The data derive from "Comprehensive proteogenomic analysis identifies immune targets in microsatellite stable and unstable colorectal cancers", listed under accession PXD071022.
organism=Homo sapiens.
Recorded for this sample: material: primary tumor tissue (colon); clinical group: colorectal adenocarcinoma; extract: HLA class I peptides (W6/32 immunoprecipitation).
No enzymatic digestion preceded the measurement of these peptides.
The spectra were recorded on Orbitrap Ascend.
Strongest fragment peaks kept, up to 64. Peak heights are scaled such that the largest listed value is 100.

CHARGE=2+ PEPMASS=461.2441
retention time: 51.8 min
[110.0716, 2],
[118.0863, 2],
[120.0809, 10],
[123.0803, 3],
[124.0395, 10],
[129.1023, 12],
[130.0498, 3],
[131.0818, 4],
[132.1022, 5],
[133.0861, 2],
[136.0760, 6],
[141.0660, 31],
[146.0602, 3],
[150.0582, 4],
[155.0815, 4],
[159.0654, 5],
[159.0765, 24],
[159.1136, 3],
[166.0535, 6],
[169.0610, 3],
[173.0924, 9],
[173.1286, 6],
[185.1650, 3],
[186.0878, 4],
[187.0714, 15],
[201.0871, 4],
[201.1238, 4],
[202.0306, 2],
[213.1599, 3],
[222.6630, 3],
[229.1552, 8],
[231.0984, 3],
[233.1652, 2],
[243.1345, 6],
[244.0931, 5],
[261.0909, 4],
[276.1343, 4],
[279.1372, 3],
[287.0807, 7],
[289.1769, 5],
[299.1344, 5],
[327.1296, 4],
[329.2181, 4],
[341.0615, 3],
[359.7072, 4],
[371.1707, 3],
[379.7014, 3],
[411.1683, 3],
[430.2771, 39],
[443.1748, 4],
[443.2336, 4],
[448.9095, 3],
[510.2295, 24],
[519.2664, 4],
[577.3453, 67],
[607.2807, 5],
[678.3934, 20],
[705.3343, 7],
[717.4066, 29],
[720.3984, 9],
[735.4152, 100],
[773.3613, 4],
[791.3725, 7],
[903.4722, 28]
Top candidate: GEGTFGRVV
Confidence: secure, 99%
Other contenders: -
Mods: none; Precursor error: +2.2 ppm; Share of listed intensity explained: 53%; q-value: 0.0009; Stretches of unproven order: G1-E2, G6-R7
Annotated peaks:
  735.4152 y7
  577.3453 y5
  430.2771 y4
  717.4066 y7-H2O
  159.0765 a2
  678.3934 y6
  187.0714 b2
  120.0809 immonium F
  705.3343 b7
  244.0931 b3
  289.1769 y5^2+
  327.1296 b4-H2O
  169.0610 b2-H2O
  118.0863 y1